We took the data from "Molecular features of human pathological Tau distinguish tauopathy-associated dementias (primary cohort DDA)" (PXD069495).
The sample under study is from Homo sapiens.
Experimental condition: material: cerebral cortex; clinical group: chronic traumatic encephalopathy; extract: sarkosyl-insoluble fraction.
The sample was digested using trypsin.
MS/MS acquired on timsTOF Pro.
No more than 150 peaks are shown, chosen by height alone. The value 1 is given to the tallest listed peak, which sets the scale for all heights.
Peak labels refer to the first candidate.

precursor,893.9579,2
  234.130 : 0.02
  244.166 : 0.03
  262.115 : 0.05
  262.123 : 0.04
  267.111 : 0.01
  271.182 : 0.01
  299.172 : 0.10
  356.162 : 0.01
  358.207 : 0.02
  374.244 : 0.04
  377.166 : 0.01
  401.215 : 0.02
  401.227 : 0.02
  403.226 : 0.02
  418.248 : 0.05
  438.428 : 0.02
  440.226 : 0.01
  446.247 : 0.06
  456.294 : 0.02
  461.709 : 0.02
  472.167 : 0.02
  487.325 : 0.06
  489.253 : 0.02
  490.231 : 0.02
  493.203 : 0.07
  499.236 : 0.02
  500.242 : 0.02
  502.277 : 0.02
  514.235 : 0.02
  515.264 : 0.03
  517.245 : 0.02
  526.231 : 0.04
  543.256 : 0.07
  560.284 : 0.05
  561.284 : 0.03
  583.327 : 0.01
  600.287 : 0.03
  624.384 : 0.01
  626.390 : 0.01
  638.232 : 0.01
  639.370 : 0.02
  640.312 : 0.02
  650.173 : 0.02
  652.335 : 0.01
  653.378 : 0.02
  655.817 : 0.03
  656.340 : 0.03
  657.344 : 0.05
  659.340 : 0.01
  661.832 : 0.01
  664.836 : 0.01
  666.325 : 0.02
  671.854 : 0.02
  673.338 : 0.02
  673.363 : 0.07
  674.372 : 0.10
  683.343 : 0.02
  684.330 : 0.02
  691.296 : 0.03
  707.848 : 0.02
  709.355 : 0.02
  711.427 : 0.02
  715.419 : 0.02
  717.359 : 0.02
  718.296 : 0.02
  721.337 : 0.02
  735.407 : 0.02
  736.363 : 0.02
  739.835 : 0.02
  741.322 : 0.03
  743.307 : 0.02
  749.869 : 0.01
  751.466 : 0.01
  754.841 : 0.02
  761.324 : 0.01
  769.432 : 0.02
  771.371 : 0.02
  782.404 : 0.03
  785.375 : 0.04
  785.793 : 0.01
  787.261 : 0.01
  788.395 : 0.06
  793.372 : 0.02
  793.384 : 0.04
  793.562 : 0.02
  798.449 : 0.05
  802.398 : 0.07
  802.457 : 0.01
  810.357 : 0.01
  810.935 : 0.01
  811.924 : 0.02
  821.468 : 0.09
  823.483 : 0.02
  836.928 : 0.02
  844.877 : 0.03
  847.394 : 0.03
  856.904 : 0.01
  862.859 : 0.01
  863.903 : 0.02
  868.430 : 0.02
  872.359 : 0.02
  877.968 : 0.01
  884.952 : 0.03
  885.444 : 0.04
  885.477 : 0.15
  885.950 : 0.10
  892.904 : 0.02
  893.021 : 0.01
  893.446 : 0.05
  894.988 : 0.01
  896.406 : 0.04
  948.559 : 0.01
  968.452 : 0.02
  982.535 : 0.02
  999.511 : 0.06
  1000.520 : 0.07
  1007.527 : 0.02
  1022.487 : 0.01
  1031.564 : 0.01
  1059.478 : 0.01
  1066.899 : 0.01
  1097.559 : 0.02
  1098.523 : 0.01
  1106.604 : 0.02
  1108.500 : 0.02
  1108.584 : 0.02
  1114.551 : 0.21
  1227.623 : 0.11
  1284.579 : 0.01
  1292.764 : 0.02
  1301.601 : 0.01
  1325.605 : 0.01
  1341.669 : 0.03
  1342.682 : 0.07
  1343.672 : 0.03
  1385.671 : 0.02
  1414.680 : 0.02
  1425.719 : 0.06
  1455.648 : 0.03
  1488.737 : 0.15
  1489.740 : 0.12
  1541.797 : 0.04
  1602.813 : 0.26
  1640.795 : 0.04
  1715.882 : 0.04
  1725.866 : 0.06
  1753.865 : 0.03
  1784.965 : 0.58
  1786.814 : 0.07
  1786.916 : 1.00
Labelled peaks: 374.244 y3, 487.325 y4, 624.384 y5, 711.427 y6, 798.449 y7, 885.477 y8, 999.511 y9, 1114.551 y10, 1227.623 y11, 1341.669 y12, 1488.737 y13, 1602.813 y14, 1715.882 y15, 299.172 b3, 446.247 b4, 560.284 b5, 673.363 b6, 788.395 b7, 1640.795 b15, 736.363 y13-NH3(2+), 793.384 y14-NH3(2+), 543.256 b5-NH3, 656.340 b6-NH3, 771.371 b7-NH3, 1059.478 b10-NH3, 271.182 a3, 418.248 a4, 884.952 precursor-H2O(2+), 885.444 precursor-NH3(2+), 1786.916 precursor, 490.231 internal FNLD, 561.284 b5 13C, 1000.520 y9 13C, 1489.740 y13 13C
Peptide candidates:
* ALNFNLDNSSSHLNLK	secure
Calculated mass: 1785.9010 Da | Precursor error: +0.2 ppm | Matched intensity: 48% | Cleavages seen: 14 of 15 | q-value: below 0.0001 | Protein match: FSD1-like protein (FSD1L, Q9BXM9) | Organism: Homo sapiens